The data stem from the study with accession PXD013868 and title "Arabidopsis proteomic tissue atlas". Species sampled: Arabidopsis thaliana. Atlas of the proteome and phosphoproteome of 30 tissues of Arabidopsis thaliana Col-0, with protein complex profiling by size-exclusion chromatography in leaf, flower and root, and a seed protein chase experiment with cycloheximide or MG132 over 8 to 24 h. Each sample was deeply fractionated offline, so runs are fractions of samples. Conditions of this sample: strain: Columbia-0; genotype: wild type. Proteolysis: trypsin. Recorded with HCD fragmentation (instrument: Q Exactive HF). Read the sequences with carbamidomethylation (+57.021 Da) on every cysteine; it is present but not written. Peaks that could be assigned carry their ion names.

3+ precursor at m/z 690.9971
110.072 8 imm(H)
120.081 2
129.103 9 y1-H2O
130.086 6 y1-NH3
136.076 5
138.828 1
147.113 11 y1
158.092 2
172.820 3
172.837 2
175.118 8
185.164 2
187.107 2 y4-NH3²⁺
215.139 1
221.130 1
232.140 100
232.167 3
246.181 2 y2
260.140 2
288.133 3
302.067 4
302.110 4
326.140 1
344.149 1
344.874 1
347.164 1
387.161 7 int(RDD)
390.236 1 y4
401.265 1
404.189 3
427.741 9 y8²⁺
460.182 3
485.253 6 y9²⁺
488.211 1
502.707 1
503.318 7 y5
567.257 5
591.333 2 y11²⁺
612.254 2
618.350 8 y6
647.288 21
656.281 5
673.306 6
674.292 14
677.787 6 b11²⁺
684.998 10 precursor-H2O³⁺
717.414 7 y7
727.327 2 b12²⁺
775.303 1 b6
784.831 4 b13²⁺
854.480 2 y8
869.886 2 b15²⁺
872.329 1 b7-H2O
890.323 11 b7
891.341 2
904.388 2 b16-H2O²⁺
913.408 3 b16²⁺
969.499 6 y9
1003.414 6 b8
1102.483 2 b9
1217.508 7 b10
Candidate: ECVRDDDLVDHVDLGSVK
Probability correct: 99%
Modified residues: only the fixed ones | Elemental formula: C85H139N25O33S | Intensity explained: 42% | Bonds covered: 12 of 17 | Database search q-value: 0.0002